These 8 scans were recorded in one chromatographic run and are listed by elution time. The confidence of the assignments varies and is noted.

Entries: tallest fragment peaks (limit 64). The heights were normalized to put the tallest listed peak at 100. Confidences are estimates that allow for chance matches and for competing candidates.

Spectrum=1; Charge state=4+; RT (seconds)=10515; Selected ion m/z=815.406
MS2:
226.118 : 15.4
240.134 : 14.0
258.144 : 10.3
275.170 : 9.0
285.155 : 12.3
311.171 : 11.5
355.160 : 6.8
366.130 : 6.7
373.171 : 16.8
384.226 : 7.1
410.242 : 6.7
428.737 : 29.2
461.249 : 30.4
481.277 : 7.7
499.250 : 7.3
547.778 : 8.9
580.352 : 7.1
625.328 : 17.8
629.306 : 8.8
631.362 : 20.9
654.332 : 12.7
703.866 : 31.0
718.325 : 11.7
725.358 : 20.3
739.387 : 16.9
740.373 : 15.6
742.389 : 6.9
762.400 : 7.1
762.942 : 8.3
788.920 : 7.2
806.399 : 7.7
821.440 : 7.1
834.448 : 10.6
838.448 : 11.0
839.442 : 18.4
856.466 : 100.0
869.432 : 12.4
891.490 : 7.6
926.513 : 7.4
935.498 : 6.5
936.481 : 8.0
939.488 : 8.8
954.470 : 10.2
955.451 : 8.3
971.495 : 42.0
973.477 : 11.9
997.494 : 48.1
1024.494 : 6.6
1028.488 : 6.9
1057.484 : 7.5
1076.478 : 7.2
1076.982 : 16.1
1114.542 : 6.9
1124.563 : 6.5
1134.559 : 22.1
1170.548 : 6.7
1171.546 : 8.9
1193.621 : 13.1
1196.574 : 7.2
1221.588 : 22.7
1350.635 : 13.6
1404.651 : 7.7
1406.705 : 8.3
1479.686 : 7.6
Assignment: ASVDPAKAEQPVNVAVTTEESYDPQGLWQK via the M+1 peak
Confidence in the match: 0.99
Mods: none
Calculated mass: 3256.5888 Da
Residues the ladder does not order: A1-V3, P5-E9, P24-Q25, G26-L27, Q29-K30
Fragment assignments: 275.170 = y(2)+, 461.249 = y(3)+, 631.362 = y(5)+, 856.466 = y(7)+, 428.737 = y(7)++, 971.495 = y(8)+, 1134.559 = y(9)+, 1221.588 = y(10)+, 1350.635 = y(11)+, 1479.686 = y(12)+, 258.144 = b(3)+, 373.171 = b(4)+, 869.432 = b(9)+, 997.494 = b(10)+, 499.250 = b(10)++, 547.778 = b(11)++, 1193.621 = b(12)+, 654.332 = b(13)++, 703.866 = b(14)++, 739.387 = b(15)++, 788.920 = b(16)++, 839.442 = b(17)++, 742.389 = y(6)-NH3+, 240.134 = b(3)-H2O+, 355.160 = b(4)-H2O+, 226.118 = QP internal, 285.155 = NVA internal, 311.171 = PVN internal, 366.130 = SYD internal, 384.226 = VNVA internal, 410.242 = PVNV internal, 481.277 = PVNVA internal, 625.328 = PAKAEQ internal

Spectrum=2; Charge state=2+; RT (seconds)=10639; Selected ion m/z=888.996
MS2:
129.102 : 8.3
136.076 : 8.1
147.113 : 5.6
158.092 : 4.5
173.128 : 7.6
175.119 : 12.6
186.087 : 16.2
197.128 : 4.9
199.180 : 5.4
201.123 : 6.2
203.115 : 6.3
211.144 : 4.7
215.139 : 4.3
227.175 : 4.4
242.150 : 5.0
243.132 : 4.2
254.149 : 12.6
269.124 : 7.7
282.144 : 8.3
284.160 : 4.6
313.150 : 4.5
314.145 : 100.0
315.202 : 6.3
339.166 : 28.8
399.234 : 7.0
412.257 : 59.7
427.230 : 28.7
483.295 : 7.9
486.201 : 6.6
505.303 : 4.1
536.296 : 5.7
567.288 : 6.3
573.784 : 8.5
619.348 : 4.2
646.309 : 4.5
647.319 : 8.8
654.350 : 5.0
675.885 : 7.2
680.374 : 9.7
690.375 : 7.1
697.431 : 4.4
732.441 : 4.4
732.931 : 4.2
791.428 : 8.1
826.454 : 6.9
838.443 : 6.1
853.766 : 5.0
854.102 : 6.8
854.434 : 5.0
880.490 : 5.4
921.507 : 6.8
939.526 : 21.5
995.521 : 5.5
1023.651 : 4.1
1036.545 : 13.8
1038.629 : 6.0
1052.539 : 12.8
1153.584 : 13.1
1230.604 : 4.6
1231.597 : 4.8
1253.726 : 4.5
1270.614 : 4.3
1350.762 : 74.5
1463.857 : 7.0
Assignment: [+57.0215]-AGQLPSQVLETLAPPAK
Confidence in the match: 0.70
Fragment assignments: 147.113 = y(1)+, 315.202 = y(3)+, 412.257 = y(4)+, 483.295 = y(5)+, 697.431 = y(7)+, 826.454 = y(8)+, 1038.629 = y(10)+, 1253.726 = y(12)+, 1350.762 = y(13)+, 675.885 = y(13)++, 1463.857 = y(14)+, 732.441 = y(14)++, 186.087 = b(2)+, 314.145 = b(3)+, 427.230 = b(4)+, 838.443 = b(8)+, 129.102 = y(1)-H2O+, 201.123 = y(2)-NH3+, 158.092 = a(2)+, 399.234 = a(4)+, 880.490 = precursor-NH3++, 197.128 = TL-H2O internal, 211.144 = LP internal, 215.139 = TL internal, 242.150 = QL internal, 243.132 = LE internal, 313.150 = PSQ internal, 654.350 = PSQVLE internal

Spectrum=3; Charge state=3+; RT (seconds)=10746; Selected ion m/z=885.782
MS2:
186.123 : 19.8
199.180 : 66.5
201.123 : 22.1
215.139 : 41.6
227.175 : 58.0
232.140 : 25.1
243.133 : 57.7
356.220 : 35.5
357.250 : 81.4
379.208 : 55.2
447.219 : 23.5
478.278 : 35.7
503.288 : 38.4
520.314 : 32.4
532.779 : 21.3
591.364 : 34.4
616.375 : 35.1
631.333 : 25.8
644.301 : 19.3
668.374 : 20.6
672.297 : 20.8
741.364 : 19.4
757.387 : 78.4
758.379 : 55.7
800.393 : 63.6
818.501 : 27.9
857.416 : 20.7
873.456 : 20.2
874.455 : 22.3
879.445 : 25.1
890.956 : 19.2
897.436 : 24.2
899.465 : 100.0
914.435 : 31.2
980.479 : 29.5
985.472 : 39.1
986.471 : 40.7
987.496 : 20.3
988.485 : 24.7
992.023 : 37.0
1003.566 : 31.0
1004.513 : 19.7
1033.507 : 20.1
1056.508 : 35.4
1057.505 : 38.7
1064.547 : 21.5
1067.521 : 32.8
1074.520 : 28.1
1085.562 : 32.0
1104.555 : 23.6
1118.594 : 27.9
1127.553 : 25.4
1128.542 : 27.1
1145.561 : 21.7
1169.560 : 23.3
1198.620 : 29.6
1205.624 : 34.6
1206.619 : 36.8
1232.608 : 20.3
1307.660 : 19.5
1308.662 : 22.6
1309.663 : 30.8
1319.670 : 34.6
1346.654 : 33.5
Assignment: LEENWGKPPGNLNSDGQNLLVFGR via the M+1 peak
Confidence in the match: 0.99
Mods: none
Calculated mass: 2653.3249 Da
Residues the ladder does not order: L1-E2, E3-W5, G6-K7, P8-L12, G16-L19, G23-R24
Fragment assignments: 232.140 = y(2)+, 379.208 = y(3)+, 478.278 = y(4)+, 591.364 = y(5)+, 1003.566 = y(9)+, 1118.594 = y(10)+, 1205.624 = y(11)+, 1319.670 = y(12)+, 899.465 = y(17)++, 992.023 = y(19)++, 243.133 = b(2)+, 672.297 = b(5)+, 857.416 = b(7)+, 890.956 = y(17)-NH3++, 1033.507 = b(9)-H2O+, 215.139 = a(2)+, 644.301 = a(5)+, 879.445 = precursor-H2O+++, 1206.619 = y(11)+ M+1

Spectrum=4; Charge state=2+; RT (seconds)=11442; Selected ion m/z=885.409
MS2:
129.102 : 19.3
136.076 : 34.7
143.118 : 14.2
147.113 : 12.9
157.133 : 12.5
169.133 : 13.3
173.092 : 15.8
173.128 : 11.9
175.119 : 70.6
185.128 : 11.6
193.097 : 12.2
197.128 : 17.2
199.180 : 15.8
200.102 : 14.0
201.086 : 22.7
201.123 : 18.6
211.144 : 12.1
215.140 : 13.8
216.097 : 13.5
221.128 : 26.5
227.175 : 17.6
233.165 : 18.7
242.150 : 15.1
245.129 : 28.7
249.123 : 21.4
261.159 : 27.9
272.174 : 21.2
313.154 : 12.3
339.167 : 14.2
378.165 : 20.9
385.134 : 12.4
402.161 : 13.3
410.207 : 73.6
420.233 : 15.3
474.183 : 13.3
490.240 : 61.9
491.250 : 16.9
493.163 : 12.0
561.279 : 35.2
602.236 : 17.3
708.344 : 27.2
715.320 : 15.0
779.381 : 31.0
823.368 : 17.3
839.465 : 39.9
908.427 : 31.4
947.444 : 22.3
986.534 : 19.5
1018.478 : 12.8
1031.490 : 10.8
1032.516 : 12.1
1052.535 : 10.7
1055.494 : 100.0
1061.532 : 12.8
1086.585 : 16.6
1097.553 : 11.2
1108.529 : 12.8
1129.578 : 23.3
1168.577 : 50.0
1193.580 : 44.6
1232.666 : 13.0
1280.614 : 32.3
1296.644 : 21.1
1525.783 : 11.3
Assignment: AESDAQIFEAFAPW[+31.9898]R
Confidence in the match: 0.90
Mods: dioxidation on W14
Calculated mass: 1768.8057 Da
Residues the ladder does not order: A1-E2, S3-A5, P13-W14
Fragment assignments: 175.119 = y(1)+, 490.240 = y(3)+, 561.279 = y(4)+, 708.344 = y(5)+, 779.381 = y(6)+, 908.427 = y(7)+, 1055.494 = y(8)+, 1168.577 = y(9)+, 1296.644 = y(10)+, 201.086 = b(2)+, 474.183 = b(5)+, 602.236 = b(6)+, 715.320 = b(7)+, 385.134 = b(4)-H2O+, 173.092 = a(2)+, 402.161 = SDAQ internal

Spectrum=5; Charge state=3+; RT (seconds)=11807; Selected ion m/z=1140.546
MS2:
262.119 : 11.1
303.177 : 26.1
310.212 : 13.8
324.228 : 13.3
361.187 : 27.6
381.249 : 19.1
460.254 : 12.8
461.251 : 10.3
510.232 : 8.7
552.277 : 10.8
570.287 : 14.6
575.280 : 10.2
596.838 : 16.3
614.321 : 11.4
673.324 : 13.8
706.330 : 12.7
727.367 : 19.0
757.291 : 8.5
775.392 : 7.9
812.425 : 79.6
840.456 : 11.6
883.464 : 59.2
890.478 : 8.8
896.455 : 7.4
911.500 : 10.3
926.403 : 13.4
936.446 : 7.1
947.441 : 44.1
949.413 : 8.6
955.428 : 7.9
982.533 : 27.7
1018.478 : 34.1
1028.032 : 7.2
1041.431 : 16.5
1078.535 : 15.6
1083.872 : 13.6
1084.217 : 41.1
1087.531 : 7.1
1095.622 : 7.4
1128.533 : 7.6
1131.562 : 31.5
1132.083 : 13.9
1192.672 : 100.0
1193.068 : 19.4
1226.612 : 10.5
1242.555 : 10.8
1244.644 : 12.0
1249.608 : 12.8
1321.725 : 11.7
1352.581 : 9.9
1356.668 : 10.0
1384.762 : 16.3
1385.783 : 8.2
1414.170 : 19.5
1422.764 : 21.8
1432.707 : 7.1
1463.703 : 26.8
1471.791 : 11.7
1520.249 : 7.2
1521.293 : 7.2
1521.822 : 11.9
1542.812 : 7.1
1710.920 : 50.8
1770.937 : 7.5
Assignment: NFVVDMGYDPDVDDSQVVTEPIVAPTPVDQR via the M+2 peak
Confidence in the match: 0.98
Mods: none
Calculated mass: 3416.6082 Da
Residues the ladder does not order: N1-F2, G7-Y8, P10-V12, D13-V17, P25-T26, P27-D29, Q30-R31
Fragment assignments: 303.177 = y(2)+, 614.321 = y(5)+, 812.425 = y(7)+, 883.464 = y(8)+, 982.533 = y(9)+, 1095.622 = y(10)+, 1192.672 = y(11)+, 596.838 = y(11)++, 1321.725 = y(12)+, 1422.764 = y(13)+, 1521.822 = y(14)+, 1356.668 = y(25)++, 262.119 = b(2)+, 361.187 = b(3)+, 460.254 = b(4)+, 575.280 = b(5)+, 706.330 = b(6)+, 926.403 = b(8)+, 1041.431 = b(9)+, 1352.581 = b(12)+, 1131.562 = y(21)-H2O++, 310.212 = PIV internal, 381.249 = PIVA internal

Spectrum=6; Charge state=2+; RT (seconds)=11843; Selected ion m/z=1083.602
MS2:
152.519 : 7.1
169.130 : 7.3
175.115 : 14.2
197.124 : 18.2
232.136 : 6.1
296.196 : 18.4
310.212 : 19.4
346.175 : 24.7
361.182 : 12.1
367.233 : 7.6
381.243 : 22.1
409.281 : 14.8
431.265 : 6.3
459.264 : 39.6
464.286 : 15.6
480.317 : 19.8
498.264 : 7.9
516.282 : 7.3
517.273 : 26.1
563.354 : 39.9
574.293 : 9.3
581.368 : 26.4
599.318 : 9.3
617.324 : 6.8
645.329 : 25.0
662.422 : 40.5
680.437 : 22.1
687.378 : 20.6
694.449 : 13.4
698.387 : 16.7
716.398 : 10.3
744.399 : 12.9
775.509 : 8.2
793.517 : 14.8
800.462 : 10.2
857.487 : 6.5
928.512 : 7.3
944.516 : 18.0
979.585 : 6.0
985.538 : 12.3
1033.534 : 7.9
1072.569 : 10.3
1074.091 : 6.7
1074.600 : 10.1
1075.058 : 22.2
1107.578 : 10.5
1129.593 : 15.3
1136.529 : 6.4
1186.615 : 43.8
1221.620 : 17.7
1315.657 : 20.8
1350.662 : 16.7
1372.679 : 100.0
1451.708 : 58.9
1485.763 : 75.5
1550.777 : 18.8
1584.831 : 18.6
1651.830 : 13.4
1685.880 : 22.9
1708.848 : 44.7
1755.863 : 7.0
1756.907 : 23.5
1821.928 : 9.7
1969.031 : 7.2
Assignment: VPVIATVIGEGGSGGALGIGVADR via the M+1 peak
Confidence in the match: 0.99
Mods: none
Calculated mass: 2164.1852 Da
Residues the ladder does not order: V1-V3, G15-A16, G18-I19, G20-V21, A22-R24
Fragment assignments: 361.182 = y(3)+, 517.273 = y(5)+, 687.378 = y(7)+, 800.462 = y(8)+, 928.512 = y(10)+, 985.538 = y(11)+, 1072.569 = y(12)+, 1129.593 = y(13)+, 1186.615 = y(14)+, 1315.657 = y(15)+, 1372.679 = y(16)+, 1485.763 = y(17)+, 1584.831 = y(18)+, 1685.880 = y(19)+, 1756.907 = y(20)+, 296.196 = b(3)+, 409.281 = b(4)+, 480.317 = b(5)+, 581.368 = b(6)+, 680.437 = b(7)+, 793.517 = b(8)+, 979.585 = b(10)+, 563.354 = b(6)-H2O+, 662.422 = b(7)-H2O+, 775.509 = b(8)-H2O+, 1074.091 = precursor-H2O++, 310.212 = PVI internal, 1074.600 = precursor-H2O++ M+1

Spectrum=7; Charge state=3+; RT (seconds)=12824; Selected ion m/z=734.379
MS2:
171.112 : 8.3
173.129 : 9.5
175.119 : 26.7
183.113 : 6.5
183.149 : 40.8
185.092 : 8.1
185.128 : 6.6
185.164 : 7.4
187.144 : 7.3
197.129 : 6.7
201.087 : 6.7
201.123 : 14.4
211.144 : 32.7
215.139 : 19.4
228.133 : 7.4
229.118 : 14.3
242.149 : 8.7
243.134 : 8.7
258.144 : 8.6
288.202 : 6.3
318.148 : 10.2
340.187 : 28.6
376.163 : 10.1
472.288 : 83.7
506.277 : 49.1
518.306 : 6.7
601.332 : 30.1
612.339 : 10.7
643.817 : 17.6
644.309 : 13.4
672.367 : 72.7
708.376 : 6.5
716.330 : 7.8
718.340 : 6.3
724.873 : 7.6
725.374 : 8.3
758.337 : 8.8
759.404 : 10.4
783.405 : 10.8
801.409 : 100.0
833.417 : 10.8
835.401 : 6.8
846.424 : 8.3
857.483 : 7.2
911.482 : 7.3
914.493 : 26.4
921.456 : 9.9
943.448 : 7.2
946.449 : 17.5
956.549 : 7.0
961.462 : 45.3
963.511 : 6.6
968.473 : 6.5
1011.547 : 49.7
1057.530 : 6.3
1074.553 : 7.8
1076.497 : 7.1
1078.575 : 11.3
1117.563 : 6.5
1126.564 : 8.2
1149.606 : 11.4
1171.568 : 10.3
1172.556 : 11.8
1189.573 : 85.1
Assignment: LPSISNFSDLDPLEAEPSLR via the M+1 peak
Confidence in the match: 0.99
Mods: none
Calculated mass: 2199.1059 Da
Residues the ladder does not order: L1-P2, S3-N6, S8-D9, P17-S18
Fragment assignments: 175.119 = y(1)+, 288.202 = y(2)+, 472.288 = y(4)+, 601.332 = y(5)+, 672.367 = y(6)+, 801.409 = y(7)+, 914.493 = y(8)+, 1011.547 = y(9)+, 506.277 = y(9)++, 1126.564 = y(10)+, 211.144 = b(2)+, 612.339 = b(6)+, 759.404 = b(7)+, 961.462 = b(9)+, 1074.553 = b(10)+, 1189.573 = b(11)+, 228.133 = y(4)-NH3++, 783.405 = y(7)-H2O+, 943.448 = b(9)-H2O+, 1171.568 = b(11)-H2O+, 1172.556 = b(11)-NH3+, 183.149 = a(2)+, 173.129 = SI-CO internal, 183.113 = SI-H2O internal, 185.092 = PS internal, 201.087 = EA internal, 201.123 = SI internal, 215.139 = LE-CO internal, 229.118 = DL internal, 243.134 = LE internal, 340.187 = PLE internal

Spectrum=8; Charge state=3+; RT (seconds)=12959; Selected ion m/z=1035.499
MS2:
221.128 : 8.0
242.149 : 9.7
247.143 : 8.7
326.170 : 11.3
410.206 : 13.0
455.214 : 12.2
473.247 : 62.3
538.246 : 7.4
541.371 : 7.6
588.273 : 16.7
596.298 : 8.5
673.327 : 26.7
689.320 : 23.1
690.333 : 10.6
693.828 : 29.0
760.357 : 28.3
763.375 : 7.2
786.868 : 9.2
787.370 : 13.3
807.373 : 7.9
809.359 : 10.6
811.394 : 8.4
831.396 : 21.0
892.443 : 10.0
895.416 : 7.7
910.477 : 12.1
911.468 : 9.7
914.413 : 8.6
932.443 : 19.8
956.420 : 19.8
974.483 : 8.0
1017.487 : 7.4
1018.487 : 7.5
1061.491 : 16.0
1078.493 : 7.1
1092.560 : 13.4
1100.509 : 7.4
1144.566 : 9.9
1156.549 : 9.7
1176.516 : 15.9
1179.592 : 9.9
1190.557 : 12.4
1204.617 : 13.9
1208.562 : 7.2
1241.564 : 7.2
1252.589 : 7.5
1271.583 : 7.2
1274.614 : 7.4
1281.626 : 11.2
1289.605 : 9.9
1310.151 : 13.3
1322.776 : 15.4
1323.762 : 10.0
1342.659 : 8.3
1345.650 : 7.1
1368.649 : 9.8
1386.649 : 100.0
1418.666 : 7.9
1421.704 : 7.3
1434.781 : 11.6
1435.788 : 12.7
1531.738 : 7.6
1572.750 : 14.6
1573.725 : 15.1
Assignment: FVYVSSAGVYAGSELWPLDETAATDPNSR via the M+2 peak
Confidence in the match: 0.99
Mods: none
Calculated mass: 3101.4618 Da
Residues the ladder does not order: F1-V2, V4-G8, Y10-A11, G12-L15, P26-R29
Fragment assignments: 473.247 = y(4)+, 588.273 = y(5)+, 689.320 = y(6)+, 760.357 = y(7)+, 831.396 = y(8)+, 932.443 = y(9)+, 1061.491 = y(10)+, 1176.516 = y(11)+, 1289.605 = y(12)+, 1386.649 = y(13)+, 693.828 = y(13)++, 786.868 = y(14)++, 247.143 = b(2)+, 410.206 = b(3)+, 811.394 = b(8)+, 910.477 = b(9)+, 1144.566 = b(11)+, 1271.583 = y(12)-H2O+, 1368.649 = y(13)-H2O+, 326.170 = PLD internal, 455.214 = PLDE internal, 787.370 = y(14)++ M+1

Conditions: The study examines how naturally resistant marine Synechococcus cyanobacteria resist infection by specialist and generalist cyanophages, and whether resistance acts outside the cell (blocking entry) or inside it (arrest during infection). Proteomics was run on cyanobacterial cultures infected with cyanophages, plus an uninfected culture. Sample details: organism: Synechococcus; treatment: cyanophage infection. Proteins were subjected to digestion with trypsin. Recorded with HCD fragmentation (instrument: Q Exactive).